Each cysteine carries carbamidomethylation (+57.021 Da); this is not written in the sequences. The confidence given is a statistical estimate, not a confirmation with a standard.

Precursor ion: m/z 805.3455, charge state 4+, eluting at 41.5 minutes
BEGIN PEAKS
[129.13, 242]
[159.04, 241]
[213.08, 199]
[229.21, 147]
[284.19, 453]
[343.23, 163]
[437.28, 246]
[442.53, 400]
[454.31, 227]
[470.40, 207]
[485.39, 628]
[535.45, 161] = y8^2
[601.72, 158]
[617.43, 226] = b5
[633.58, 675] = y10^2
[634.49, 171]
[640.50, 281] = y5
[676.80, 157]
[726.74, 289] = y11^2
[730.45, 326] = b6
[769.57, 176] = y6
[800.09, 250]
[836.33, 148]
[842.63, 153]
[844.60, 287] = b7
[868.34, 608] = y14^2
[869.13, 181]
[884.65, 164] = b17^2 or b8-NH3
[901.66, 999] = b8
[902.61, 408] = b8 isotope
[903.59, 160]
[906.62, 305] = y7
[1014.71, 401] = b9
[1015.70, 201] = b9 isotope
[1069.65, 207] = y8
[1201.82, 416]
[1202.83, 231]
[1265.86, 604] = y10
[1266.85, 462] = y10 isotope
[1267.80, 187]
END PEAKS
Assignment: GFCHDLNGIQGGNNPDAWPVYHEGCM[Oxidation]EK
Certainty: fairly high, 90%
Not ruled out: n/a
Mods: oxidation on M26; Formula: C137H196N40O45S3; Calculated monoisotopic mass: 3217.3440 Da; Precursor error: +2.7 ppm; Backbone bonds with an ion: 12 of 27; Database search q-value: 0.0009

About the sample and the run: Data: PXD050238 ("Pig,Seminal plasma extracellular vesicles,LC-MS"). The sample comes from Sus scrofa domesticus. Sample conditions: strain: Yorkshire; material: seminal plasma extracellular vesicles; extract: ultracentrifugation-isolated vesicles, urea lysis, FASP trypsin digest. Proteolysis: trypsin. The fragmentation method was HCD, and the measurements were made on Orbitrap Fusion. Fragment tolerance: 0.5 m/z.